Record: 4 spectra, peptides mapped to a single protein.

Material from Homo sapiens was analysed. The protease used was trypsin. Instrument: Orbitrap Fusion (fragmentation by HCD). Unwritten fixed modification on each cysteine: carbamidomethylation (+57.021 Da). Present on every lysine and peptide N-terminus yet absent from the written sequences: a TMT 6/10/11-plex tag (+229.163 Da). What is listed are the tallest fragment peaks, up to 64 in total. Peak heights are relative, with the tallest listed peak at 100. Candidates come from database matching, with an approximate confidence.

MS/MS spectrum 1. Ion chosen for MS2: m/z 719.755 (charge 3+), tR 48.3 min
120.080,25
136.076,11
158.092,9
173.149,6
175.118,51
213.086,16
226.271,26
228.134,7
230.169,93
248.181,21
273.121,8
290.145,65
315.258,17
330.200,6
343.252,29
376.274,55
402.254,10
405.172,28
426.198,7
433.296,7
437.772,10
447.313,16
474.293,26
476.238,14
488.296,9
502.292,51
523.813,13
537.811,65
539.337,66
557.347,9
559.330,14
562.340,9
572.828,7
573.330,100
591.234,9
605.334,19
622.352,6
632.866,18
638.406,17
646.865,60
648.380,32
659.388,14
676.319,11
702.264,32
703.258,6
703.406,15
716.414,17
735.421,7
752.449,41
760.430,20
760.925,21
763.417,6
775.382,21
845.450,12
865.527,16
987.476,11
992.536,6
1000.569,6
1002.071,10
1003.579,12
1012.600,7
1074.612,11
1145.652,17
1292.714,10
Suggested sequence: SKEAEAAFLNVYK
Chance of being right: 99%
Competing matches: none close
Peak annotations:
120.080,25 "immonium F"
136.076,11 "immonium Y"
158.092,9 "none"
173.149,6 "none"
175.118,51 "none"
213.086,16 "none"
226.271,26 "none"
228.134,7 "int LN"
230.169,93 "cleaved tag"
248.181,21 "none"
273.121,8 "none"
290.145,65 "none"
315.258,17 "none"
330.200,6 "none"
343.252,29 "none"
376.274,55 "y1"
402.254,10 "b3++"
405.172,28 "none"
426.198,7 "none"
433.296,7 "none"
437.772,10 "b4++"
447.313,16 "none"
474.293,26 "none"
476.238,14 "none"
488.296,9 "none"
502.292,51 "b5++"
523.813,13 "none"
537.811,65 "b6++"
539.337,66 "y2"
557.347,9 "none"
559.330,14 "none"
562.340,9 "none"
572.828,7 "none"
573.330,100 "b7++"
591.234,9 "none"
605.334,19 "none"
622.352,6 "none"
632.866,18 "none"
638.406,17 "y3"
646.865,60 "b8++"
648.380,32 "none"
659.388,14 "none"
676.319,11 "none"
702.264,32 "none"
703.258,6 "none"
703.406,15 "b9++"
716.414,17 "none"
735.421,7 "y4-NH3"
752.449,41 "y4"
760.430,20 "b10++"
760.925,21 "b10++ isotope"
763.417,6 "none"
775.382,21 "none"
845.450,12 "none"
865.527,16 "y5"
987.476,11 "none"
992.536,6 "none"
1000.569,6 "none"
1002.071,10 "none"
1003.579,12 "b5"
1012.600,7 "y6"
1074.612,11 "b6"
1145.652,17 "b7"
1292.714,10 "b8"

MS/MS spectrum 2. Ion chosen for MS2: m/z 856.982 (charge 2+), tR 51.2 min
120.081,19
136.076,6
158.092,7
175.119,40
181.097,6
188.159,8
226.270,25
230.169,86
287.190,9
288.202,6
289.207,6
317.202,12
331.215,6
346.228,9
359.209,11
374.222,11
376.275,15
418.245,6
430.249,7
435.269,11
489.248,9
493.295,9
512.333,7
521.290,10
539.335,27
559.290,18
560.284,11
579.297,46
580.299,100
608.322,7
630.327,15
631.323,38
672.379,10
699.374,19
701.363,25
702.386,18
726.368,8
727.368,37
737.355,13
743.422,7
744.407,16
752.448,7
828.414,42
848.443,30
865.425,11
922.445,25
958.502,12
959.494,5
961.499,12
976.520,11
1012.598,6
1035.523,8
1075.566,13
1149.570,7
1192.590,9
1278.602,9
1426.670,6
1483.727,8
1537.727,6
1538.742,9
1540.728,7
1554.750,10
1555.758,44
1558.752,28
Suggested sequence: EAEAAFLNVYK
Chance of being right: 99%
Competing matches: none close
Peak annotations:
120.081,19 "immonium F"
136.076,6 "immonium Y"
158.092,7 "none"
175.119,40 "none"
181.097,6 "none"
188.159,8 "none"
226.270,25 "none"
230.169,86 "cleaved tag"
287.190,9 "none"
288.202,6 "none"
289.207,6 "none"
317.202,12 "none"
331.215,6 "a1"
346.228,9 "none"
359.209,11 "b1"
374.222,11 "none"
376.275,15 "y1"
418.245,6 "none"
430.249,7 "b2"
435.269,11 "none"
489.248,9 "none"
493.295,9 "none"
512.333,7 "none"
521.290,10 "none"
539.335,27 "y2"
559.290,18 "b3"
560.284,11 "none"
579.297,46 "none"
580.299,100 "none"
608.322,7 "none"
630.327,15 "b4"
631.323,38 "none"
672.379,10 "none"
699.374,19 "none"
701.363,25 "b5"
702.386,18 "none"
726.368,8 "none"
727.368,37 "none"
737.355,13 "none"
743.422,7 "none"
744.407,16 "none"
752.448,7 "y4"
828.414,42 "none"
848.443,30 "b6"
865.425,11 "none"
922.445,25 "none"
958.502,12 "none"
959.494,5 "none"
961.499,12 "none"
976.520,11 "none"
1012.598,6 "y6"
1035.523,8 "none"
1075.566,13 "b8"
1149.570,7 "none"
1192.590,9 "none"
1278.602,9 "none"
1426.670,6 "none"
1483.727,8 "none"
1537.727,6 "none"
1538.742,9 "none"
1540.728,7 "none"
1554.750,10 "none"
1555.758,44 "none"
1558.752,28 "none"

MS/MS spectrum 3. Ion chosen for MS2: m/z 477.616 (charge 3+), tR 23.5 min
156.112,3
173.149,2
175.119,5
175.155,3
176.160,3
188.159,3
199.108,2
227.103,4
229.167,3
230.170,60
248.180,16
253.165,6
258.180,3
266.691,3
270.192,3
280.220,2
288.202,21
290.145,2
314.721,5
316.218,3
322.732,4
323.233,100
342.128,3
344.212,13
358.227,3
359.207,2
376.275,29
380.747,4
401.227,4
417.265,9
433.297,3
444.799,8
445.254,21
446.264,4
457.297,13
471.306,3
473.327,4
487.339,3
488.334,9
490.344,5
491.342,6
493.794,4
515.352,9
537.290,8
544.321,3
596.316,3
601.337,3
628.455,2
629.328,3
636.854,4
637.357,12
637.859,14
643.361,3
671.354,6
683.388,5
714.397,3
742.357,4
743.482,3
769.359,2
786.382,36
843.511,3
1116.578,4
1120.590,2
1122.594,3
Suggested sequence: NTPEDLRK
Chance of being right: 99%
Competing matches: none close
Peak annotations:
156.112,3 "none"
173.149,2 "none"
175.119,5 "none"
175.155,3 "none"
176.160,3 "none"
188.159,3 "none"
199.108,2 "int TP"
227.103,4 "int PE"
229.167,3 "none"
230.170,60 "cleaved tag"
248.180,16 "none"
253.165,6 "none"
258.180,3 "y2-NH3++"
266.691,3 "y2++"
270.192,3 "int LR"
280.220,2 "none"
288.202,21 "none"
290.145,2 "none"
314.721,5 "y3-NH3++"
316.218,3 "a1"
322.732,4 "none"
323.233,100 "y3++"
342.128,3 "int PED"
344.212,13 "b1"
358.227,3 "none"
359.207,2 "none"
376.275,29 "y1"
380.747,4 "y4++"
401.227,4 "none"
417.265,9 "a2"
433.297,3 "none"
444.799,8 "none"
445.254,21 "none"
446.264,4 "none"
457.297,13 "none"
471.306,3 "none"
473.327,4 "none"
487.339,3 "none"
488.334,9 "none"
490.344,5 "none"
491.342,6 "none"
493.794,4 "y6++"
515.352,9 "y2-NH3"
537.290,8 "none"
544.321,3 "y7++"
596.316,3 "none"
601.337,3 "none"
628.455,2 "none"
629.328,3 "none"
636.854,4 "none"
637.357,12 "none"
637.859,14 "none"
643.361,3 "a4"
671.354,6 "b4"
683.388,5 "none"
714.397,3 "none"
742.357,4 "none"
743.482,3 "none"
769.359,2 "b5-NH3"
786.382,36 "b5"
843.511,3 "none"
1116.578,4 "none"
1120.590,2 "none"
1122.594,3 "none"

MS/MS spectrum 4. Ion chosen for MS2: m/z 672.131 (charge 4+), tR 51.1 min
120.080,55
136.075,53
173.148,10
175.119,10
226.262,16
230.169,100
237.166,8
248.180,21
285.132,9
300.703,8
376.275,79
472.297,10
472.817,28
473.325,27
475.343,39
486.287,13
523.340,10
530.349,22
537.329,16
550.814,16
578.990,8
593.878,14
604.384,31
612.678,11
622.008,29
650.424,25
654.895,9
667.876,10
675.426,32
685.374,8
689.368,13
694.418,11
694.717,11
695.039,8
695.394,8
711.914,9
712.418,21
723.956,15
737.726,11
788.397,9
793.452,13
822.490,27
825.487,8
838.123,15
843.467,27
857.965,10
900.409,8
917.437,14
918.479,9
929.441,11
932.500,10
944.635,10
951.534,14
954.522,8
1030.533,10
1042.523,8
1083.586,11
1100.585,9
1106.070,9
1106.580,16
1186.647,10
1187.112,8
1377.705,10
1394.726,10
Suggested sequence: LRETLEEYNKEFAEVK
Chance of being right: 98%
Competing matches: none close
Peak annotations:
120.080,55 "immonium F"
136.075,53 "immonium Y"
173.148,10 "none"
175.119,10 "none"
226.262,16 "none"
230.169,100 "cleaved tag"
237.166,8 "none"
248.180,21 "none"
285.132,9 "none"
300.703,8 "none"
376.275,79 "y1"
472.297,10 "none"
472.817,28 "none"
473.325,27 "none"
475.343,39 "y2"
486.287,13 "b6++"
523.340,10 "none"
530.349,22 "none"
537.329,16 "none"
550.814,16 "b7++"
578.990,8 "b10+++"
593.878,14 "none"
604.384,31 "y3"
612.678,11 "none"
622.008,29 "b11+++"
650.424,25 "none"
654.895,9 "y7++"
667.876,10 "precursor-NH3++++"
675.426,32 "y4"
685.374,8 "none"
689.368,13 "b9++"
694.418,11 "none"
694.717,11 "b13+++"
695.039,8 "none"
695.394,8 "none"
711.914,9 "y8++"
712.418,21 "b4-NH3"
723.956,15 "none"
737.726,11 "b14+++"
788.397,9 "none"
793.452,13 "y9++"
822.490,27 "y5"
825.487,8 "b5-NH3"
838.123,15 "none"
843.467,27 "none"
857.965,10 "y10++"
900.409,8 "none"
917.437,14 "none"
918.479,9 "none"
929.441,11 "none"
932.500,10 "b11++"
944.635,10 "none"
951.534,14 "y6"
954.522,8 "none"
1030.533,10 "none"
1042.523,8 "none"
1083.586,11 "b7-NH3"
1100.585,9 "none"
1106.070,9 "b14++"
1106.580,16 "b14++ isotope"
1186.647,10 "none"
1187.112,8 "none"
1377.705,10 "b9"
1394.726,10 "none"

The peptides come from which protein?
Homeobox protein cut-like 1 (CUX1, P39880).